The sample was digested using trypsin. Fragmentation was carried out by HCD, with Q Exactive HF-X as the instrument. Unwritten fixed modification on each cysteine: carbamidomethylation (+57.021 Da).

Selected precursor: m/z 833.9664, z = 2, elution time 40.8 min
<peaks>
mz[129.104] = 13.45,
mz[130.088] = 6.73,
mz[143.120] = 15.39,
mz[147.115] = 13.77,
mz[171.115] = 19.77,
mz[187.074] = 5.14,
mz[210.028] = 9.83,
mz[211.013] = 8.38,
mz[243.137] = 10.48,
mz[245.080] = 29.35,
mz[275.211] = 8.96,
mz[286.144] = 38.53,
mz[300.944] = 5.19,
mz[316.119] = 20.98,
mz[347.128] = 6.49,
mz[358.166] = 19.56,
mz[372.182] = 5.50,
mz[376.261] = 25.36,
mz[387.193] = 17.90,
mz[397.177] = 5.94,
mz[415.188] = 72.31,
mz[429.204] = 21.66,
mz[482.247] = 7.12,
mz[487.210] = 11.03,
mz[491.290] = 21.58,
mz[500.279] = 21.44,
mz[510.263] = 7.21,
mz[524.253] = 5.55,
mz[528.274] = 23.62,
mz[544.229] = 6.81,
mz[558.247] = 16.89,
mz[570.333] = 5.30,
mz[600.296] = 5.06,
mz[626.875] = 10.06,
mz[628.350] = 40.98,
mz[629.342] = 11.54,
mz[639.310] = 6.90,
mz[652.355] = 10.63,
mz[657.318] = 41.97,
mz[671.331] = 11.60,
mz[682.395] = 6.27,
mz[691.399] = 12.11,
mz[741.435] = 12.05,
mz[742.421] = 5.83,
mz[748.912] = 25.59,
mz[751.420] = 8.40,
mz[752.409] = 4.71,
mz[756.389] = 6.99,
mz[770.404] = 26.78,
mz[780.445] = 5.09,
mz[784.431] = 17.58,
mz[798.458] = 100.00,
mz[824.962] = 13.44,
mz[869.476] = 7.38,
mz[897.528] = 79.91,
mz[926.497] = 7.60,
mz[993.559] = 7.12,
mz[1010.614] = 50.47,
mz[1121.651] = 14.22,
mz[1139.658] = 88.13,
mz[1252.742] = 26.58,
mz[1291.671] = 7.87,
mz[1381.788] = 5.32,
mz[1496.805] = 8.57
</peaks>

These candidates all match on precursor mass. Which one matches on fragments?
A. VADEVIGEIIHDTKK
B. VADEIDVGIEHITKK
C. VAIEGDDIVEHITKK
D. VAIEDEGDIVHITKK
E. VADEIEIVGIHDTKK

E, which is VADEIEIVGIHDTKK. Tally of matched b and y ions: 18 for A, 17 for B, 8 for C, 13 for D and 27 for E.

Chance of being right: 0.99
Fragment matches: 129.104 (y1-H2O), 130.088 (y1-NH3), 143.120 (a2), 147.115 (y1), 171.115 (b2), 187.074 (int AD), 243.137 (int EI), 245.080 (int DE), 275.211 (y2), 286.144 (b3), 316.119 (int ADE), 358.166 (int DEI), 372.182 (int EIE), 376.261 (y3), 387.193 (a4), 397.177 (b4-H2O), 415.188 (b4), 429.204 (int ADEI), 487.210 (int DEIE), 491.290 (y4), 500.279 (a5), 510.263 (b5-H2O), 528.274 (b5), 570.333 (y10^2), 626.875 (y11^2), 628.350 (y5), 639.310 (b6-H2O), 657.318 (b6), 682.395 (y12-H2O^2), 691.399 (y12^2), 741.435 (y6), 748.912 (y13^2), 770.404 (b7), 780.445 (y7-H2O), 784.431 (y14^2), 798.458 (y7), 824.962 (precursor-H2O^2), 869.476 (b8), 897.528 (y8), 926.497 (b9), 1010.614 (y9), 1121.651 (y10-H2O), 1139.658 (y10), 1252.742 (y11), 1291.671 (b12), 1381.788 (y12), 1496.805 (y13)